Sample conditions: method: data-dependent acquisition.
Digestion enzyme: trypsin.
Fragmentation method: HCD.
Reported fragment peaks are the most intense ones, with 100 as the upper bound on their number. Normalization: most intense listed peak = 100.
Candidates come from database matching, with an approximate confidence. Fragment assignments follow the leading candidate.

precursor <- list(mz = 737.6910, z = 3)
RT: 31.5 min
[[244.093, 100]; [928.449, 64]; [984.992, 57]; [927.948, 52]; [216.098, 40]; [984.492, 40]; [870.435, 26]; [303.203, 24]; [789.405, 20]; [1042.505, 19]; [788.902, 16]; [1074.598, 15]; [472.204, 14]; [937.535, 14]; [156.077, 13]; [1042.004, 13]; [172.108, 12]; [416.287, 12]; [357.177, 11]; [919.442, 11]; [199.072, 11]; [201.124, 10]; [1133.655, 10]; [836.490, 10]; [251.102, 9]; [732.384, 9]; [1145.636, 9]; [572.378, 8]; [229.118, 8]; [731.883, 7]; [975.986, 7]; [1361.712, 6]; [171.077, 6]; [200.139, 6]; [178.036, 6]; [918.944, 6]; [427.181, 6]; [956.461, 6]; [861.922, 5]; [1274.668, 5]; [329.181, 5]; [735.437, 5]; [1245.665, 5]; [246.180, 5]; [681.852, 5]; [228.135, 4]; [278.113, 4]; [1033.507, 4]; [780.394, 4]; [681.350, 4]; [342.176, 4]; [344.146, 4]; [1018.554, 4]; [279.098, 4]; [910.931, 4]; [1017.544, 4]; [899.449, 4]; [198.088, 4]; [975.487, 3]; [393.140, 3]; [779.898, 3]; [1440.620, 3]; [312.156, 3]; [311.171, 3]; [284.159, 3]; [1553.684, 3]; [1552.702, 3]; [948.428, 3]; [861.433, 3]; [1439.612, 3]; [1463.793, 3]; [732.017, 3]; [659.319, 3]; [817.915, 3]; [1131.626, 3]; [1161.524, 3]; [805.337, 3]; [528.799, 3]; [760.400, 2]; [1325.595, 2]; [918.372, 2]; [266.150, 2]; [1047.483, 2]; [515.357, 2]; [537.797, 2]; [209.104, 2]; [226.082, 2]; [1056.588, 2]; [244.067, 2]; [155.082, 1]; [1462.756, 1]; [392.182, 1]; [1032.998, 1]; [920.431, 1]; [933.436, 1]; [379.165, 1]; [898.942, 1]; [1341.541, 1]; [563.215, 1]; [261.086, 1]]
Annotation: 246.180 y(2) +VK, 303.203 y(3) +G, 416.287 y(4) +I, 515.357 y(5) +V, 572.378 y(6) +G, 735.437 y(7) +Y, 836.490 y(8) +T, 937.535 y(9) +T, 1074.598 y(10) +H, 537.797 y(10)²⁺, 1145.636 y(11) +A, 1274.668 y(12) +E, 1361.712 y(13) +S, 1462.756 y(14) +T, 731.883 y(14)²⁺, 788.902 y(15)²⁺ +N, 870.435 y(16)²⁺ +Y, 927.948 y(17)²⁺ +D, 984.492 y(18)²⁺ +I, 1042.004 y(19)²⁺ +D, 244.093 b(2) +[Carbamidomethyl]-AD, 357.177 b(3) +I, 472.204 b(4) +D, 1056.588 y(10)-H2O, 528.799 y(10)-H2O²⁺, 779.898 y(15)-H2O²⁺, 780.394 y(15)-NH3²⁺, 861.433 y(16)-H2O²⁺, 861.922 y(16)-NH3²⁺, 918.944 y(17)-H2O²⁺, 919.442 y(17)-NH3²⁺, 975.487 y(18)-H2O²⁺, 975.986 y(18)-NH3²⁺, 226.082 b(2)-H2O, 216.098 a(2), 329.181 a(3), 732.017 precursor-NH3³⁺, 201.124 DI-CO internal, 209.104 AH internal, 229.118 DI internal, 251.102 DY-CO internal, 278.113 YN internal, 279.098 DY internal, 344.146 DID internal, 392.182 IDY internal, 393.140 DYN internal, 732.384 y(14)²⁺ 13C, 789.405 y(15)²⁺ 13C, 928.449 y(17)²⁺ 13C, 984.992 y(18)²⁺ 13C, 1042.505 y(19)²⁺ 13C
Peptide: [Carbamidomethyl]-ADIDYNTSEAHTTYGVIGVK [toss-up, 40%] / [Carbamidomethyl]-ADIDYNTSEAHTTYGVLGVK [toss-up, 40%]